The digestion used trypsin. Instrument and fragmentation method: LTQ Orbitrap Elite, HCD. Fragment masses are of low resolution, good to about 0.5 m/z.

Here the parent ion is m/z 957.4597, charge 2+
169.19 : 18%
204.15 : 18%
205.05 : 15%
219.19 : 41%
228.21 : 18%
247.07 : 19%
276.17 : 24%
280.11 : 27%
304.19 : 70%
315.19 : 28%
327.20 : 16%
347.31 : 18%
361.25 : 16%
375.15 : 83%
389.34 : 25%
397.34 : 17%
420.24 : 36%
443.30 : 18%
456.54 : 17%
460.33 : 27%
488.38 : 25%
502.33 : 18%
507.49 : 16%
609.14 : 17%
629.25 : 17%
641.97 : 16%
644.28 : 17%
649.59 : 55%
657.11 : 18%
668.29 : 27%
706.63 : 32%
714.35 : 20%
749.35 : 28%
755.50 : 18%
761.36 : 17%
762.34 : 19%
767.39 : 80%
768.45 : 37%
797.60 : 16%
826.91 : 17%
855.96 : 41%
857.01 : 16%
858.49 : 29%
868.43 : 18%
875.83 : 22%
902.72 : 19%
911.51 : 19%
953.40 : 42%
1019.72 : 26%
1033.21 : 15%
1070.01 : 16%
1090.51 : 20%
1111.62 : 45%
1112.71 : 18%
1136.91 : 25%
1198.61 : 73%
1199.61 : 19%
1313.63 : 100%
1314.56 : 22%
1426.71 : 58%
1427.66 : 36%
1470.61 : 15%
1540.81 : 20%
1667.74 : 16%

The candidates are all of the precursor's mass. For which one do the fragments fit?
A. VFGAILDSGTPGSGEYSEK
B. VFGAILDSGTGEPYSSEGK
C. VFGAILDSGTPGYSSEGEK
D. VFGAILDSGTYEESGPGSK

VFGAILDSGTGEPYSSEGK (B). Counting the matched b and y ions gives 13 for A, 15 for B, 13 for C and 11 for D.

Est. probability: 0.99
What each peak is:
y13	1313.63
b4	375.15
y7	767.39
y12	1198.61
b3	304.19
y14	1426.71
y11	1111.62
y9	953.40
a2	219.19
y7+i	768.45
y14+i	1427.66
y4	420.24
y3-18	315.19
y7-18	749.35
a5	460.33
b5	488.38
a3	276.17
y13+i	1314.56
y12+i	1199.61
b2	247.07
y11+i	1112.71
y2	204.15
a4	347.31
y15-18^2	761.36
y17	1667.74